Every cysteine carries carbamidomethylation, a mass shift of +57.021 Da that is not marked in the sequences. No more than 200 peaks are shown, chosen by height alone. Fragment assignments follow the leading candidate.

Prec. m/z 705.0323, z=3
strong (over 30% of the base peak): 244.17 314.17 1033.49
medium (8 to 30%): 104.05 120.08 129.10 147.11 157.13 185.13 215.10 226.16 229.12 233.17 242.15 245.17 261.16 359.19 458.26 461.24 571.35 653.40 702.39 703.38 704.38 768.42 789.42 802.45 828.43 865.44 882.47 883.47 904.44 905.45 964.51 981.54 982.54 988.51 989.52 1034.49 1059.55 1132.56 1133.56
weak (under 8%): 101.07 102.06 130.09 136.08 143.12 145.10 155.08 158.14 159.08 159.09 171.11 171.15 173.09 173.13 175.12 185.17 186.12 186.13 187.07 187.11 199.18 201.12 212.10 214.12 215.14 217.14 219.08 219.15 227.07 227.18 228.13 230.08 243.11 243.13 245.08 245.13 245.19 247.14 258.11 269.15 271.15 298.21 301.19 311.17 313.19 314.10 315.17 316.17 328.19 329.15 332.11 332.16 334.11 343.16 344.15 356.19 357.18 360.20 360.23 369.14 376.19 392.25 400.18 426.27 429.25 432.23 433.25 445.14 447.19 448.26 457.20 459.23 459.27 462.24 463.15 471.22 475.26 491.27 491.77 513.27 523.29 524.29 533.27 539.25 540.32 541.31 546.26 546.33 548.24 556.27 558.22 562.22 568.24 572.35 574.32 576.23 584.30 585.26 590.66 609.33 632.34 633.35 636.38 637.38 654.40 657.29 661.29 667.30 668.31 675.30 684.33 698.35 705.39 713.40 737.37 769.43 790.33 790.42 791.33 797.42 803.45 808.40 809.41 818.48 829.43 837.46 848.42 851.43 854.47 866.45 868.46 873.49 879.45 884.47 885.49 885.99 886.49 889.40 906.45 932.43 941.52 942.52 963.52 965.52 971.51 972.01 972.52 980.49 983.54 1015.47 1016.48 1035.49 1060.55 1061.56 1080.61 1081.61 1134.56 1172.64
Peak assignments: 147.11 (y1 +K) | 244.17 (y2 +P) | 359.19 (y3 +D) | 458.26 (y4 +V) | 571.35 (y5 +L) | 702.39 (y6 +M) | 789.42 (y7 +S) | 904.44 (y8 +D) | 1033.49 (y9 +E) | 1132.56 (y10 +V) | 185.13 (b2 +AL) | 298.21 (b3 +I) | 426.27 (b4 +Q) | 540.32 (b5 +N) | 653.40 (b6 +L) | 768.42 (b7 +D) | 882.47 (b8 +N) | 981.54 (b9 +V) | 1080.61 (b10 +V) | 129.10 (y1-H2O) | 130.09 (y1-NH3) | 226.16 (y2-H2O) | 1015.47 (y9-H2O) | 523.29 (b5-NH3) | 636.38 (b6-NH3) | 865.44 (b8-NH3) | 963.52 (b9-H2O) | 964.51 (b9-NH3) | 157.13 (a2) | 854.47 (a8) | 186.12 (internal NV-CO) | 187.11 (internal VD-CO) | 199.18 (internal LI-CO) | 201.12 (internal LD-CO) | 214.12 (internal NV) | 215.10 (internal VD) | 217.14 (internal ML-CO) | 219.08 (internal SM) | 227.07 (internal ED-H2O) | 227.18 (internal LI) | 228.13 (internal NL) | 229.12 (internal LD) | 230.08 (internal DN) | 242.15 (internal IQ) | 243.11 (internal QN) | 245.08 (internal ED) | 245.13 (internal ML) | 313.19 (internal NVV) | 314.10 (internal EDS-H2O) | 328.19 (internal VVE) | 329.15 (internal DNV) | 332.11 (internal EDS) | 332.16 (internal SML) | 334.11 (internal DSM) | 343.16 (internal NLD) | 344.15 (internal VED) | 356.19 (internal IQN) | 447.19 (internal DSML) | 457.20 (internal NLDN) | 459.23 (internal MLVD) | 463.15 (internal EDSM) | 471.22 (internal QNLD) | 101.07 (immonium Q) | 102.06 (immonium E) | 104.05 (immonium M) | 158.14 (a2 isotope) | 186.13 (b2 isotope) | 245.17 (y2 isotope) | 360.20 (y3 isotope) | 459.27 (y4 isotope) | 524.29 (b5-NH3 isotope) | 572.35 (y5 isotope) | 637.38 (b6-NH3 isotope) | 654.40 (b6 isotope) | 769.43 (b7 isotope) | 790.42 (y7 isotope) | 866.45 (b8-NH3 isotope) | 883.47 (b8 isotope) | 884.47 (b8 2nd isotope) | 905.45 (y8 isotope) | 906.45 (y8 2nd isotope) | 965.52 (b9-NH3 isotope) | 982.54 (b9 isotope) | 983.54 (b9 2nd isotope) | 1016.48 (y9-H2O isotope) | 1034.49 (y9 isotope) | 1035.49 (y9 2nd isotope) | 1081.61 (b10 isotope) | 1133.56 (y10 isotope) | 1134.56 (y10 2nd isotope)
Interpretation: ALIQNLDNVVEDSMLVDPK [99%]
Error: -1.0 ppm
Protein match: Vigilin (HDLBP, Q00341)
Location: 792-810
Organism: Homo sapiens
Neutral mass: 2112.075 Da
Stretches of unproven order: A1-L2

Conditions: Sample organism: Homo sapiens. The experiment used HCD for fragmentation.